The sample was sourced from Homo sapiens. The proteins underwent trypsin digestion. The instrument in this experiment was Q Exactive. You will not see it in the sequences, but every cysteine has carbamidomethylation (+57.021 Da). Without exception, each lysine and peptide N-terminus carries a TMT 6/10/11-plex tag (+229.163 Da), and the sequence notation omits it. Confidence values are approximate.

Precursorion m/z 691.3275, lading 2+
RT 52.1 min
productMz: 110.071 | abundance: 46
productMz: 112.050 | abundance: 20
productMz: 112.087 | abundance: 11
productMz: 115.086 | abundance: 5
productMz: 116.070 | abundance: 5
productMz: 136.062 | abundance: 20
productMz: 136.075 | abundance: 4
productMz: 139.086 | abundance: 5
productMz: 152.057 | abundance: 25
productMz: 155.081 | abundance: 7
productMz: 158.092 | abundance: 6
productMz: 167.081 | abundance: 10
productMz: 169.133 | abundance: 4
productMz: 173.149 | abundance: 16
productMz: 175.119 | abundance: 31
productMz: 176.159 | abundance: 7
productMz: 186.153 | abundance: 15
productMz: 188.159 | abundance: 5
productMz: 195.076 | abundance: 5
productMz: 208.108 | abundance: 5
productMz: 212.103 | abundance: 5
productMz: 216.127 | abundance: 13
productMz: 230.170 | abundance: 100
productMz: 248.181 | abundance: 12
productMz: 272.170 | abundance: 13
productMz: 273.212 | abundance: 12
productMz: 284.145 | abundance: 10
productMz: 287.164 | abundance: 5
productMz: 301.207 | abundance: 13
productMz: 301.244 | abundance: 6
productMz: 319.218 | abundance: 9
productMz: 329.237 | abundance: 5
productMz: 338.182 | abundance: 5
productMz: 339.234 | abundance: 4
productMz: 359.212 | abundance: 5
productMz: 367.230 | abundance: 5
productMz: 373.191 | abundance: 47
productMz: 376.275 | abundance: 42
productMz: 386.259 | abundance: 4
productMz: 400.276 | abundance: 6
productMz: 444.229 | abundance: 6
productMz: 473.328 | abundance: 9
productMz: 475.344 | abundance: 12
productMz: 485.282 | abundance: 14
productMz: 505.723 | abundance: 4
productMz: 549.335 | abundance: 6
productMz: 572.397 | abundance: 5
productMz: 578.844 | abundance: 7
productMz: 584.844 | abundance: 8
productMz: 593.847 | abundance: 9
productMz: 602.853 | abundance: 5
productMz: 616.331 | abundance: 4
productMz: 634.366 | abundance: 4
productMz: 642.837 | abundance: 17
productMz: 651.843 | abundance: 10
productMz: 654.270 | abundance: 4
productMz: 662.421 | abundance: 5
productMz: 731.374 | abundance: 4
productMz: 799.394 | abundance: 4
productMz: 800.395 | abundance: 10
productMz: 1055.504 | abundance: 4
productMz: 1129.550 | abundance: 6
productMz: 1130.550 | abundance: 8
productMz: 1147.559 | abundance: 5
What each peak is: 112.087 imm. R-NH3, 158.092 y1-NH3, 175.119 y1, 230.170 intact tag, 273.212 a1, 301.207 b1, 485.282 y4, 616.331 b3, 799.394 b5-H3PO4
Candidates:
- AWENS[Phospho]PNVR (very likely, 90%)
Modified residues: phosphorylation on S5
Formula: C54[13C]4H90N16[15N]O20P
Theoretical neutral mass: 1380.6390 Da
Mass error: +1.0 ppm
Bonds covered: 4 of 8
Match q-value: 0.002
Source protein: Protein PRRC2C (PRRC2C, Q9Y520)
Taxon: Homo sapiens
Precursor neutral mass: 1380.640 Da
Order not fixed by the main ion series: W2-E3, N4-S5, P6-V8